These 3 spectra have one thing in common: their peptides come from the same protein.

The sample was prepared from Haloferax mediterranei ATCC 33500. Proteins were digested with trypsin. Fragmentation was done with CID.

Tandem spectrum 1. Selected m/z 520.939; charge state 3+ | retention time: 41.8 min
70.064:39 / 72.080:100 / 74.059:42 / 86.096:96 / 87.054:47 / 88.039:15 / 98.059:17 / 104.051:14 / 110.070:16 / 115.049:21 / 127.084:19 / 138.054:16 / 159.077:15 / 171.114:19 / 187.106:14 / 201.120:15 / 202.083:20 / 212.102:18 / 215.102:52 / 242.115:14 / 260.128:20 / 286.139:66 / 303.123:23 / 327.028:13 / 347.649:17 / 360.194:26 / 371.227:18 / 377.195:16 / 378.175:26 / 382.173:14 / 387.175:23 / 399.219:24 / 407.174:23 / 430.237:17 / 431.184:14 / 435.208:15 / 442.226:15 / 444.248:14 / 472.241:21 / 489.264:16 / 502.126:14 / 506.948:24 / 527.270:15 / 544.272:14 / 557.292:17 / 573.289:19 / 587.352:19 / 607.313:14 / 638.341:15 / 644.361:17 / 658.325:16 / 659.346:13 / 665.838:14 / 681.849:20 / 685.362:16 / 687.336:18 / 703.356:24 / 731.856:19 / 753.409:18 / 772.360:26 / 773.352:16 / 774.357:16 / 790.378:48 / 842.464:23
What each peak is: y3 +ANR = 360.194, y6 +NTQ = 703.356, y7 +S = 790.378, y12++ = 638.341, b2 +VD = 215.102, b3 +A = 286.139, b4 +I = 399.219, b6 +GT = 557.292, y7-H2O = 772.360, y7-NH3 = 773.352, y7-NH3++ = 387.175, y10-H2O++ = 544.272, y11-NH3++ = 573.289, b8-H2O = 753.409, a2 = 187.106, a4 = 371.227, int. GT = 159.077, int. IG = 171.114, int. SN = 202.083, imm V = 72.080, imm T = 74.059, imm L/I = 86.096, imm N = 87.054, imm D = 88.039
Peptide call: VDAIGTTLSNTQANR (high, 99%)

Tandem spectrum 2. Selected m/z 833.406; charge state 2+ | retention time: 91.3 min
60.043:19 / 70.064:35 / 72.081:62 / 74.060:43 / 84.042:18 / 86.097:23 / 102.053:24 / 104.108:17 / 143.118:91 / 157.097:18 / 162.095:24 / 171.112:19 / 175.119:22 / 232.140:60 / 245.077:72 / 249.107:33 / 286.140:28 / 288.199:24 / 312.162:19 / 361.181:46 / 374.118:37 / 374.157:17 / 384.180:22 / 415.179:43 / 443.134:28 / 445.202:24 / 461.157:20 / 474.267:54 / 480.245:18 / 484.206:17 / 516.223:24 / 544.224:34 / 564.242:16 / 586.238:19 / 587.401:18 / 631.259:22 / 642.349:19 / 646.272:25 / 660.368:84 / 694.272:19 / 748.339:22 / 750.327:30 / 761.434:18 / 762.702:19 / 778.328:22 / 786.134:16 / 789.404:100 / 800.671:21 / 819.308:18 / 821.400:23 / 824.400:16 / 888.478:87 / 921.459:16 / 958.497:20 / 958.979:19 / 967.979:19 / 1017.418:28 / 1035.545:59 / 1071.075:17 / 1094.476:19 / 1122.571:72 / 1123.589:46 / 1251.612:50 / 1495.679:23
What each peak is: y1 +R = 175.119, y2 +G = 232.140, y3 +E = 361.181, y4 +L = 474.267, y6 +SV = 660.368, y7 +E = 789.404, y8 +V = 888.478, y9 +F = 1035.545, y10 +S = 1122.571, y11 +E = 1251.612, y13 +DE = 1495.679, y13++ = 748.339, b2 +AV = 171.112, b3 +D = 286.140, b4 +E = 415.179, b5 +E = 544.224, b6 +S = 631.259, b7 +F = 778.328, y6-H2O = 642.349, a2 = 143.118, a7 = 750.327, precursor-H2O++ = 824.400, int. DE = 245.077, int. DEE = 374.118, imm V = 72.081, imm L/I = 86.097
Peptide call: AVDEESFVESVLEGR (high, 99%)

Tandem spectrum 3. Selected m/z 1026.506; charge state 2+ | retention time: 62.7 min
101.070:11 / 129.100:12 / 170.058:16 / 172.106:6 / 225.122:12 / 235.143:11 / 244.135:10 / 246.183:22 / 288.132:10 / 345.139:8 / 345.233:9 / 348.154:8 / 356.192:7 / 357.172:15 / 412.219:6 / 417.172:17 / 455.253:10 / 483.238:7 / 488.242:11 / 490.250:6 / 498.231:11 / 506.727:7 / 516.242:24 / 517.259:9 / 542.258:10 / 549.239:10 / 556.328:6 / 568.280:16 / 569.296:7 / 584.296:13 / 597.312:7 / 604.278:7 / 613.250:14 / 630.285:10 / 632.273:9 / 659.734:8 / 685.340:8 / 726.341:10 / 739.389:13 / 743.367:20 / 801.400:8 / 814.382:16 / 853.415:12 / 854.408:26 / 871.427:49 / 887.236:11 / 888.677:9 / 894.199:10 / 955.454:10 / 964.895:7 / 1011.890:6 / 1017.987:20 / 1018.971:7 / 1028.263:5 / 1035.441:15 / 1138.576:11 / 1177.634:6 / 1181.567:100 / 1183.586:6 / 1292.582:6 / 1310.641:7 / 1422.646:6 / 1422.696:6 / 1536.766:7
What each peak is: y2 +VK = 246.183, y6 = 739.389, y8 +TD = 955.454, y10 +PE = 1181.567, y12 +LQ = 1422.696, y13 +N = 1536.766, b2 +WT = 288.132, b3 +E = 417.172, b4 +V = 516.242, b5 +N = 630.285, b6 +L = 743.367, b7 +Q = 871.427, y11-NH3 = 1292.582, b4-H2O = 498.231, b5-NH3 = 613.250, b6-NH3 = 726.341, b7-H2O = 853.415, b7-NH3 = 854.408, precursor-NH3++ = 1017.987, int. TDQ = 345.139, int. NLQ = 356.192, imm Q = 101.070
Peptide call: WTEVNLQPETDQTTYVK (fairly high, 90%)

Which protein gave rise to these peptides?
ABC transporter substrate-binding protein (oppA, I3R5P9).

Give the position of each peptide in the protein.
WTEVNLQPETDQTTYVK (262-278), VDAIGTTLSNTQANR (498-512), AVDEESFVESVLEGR (553-567).

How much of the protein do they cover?
47 of its 648 residues (7%).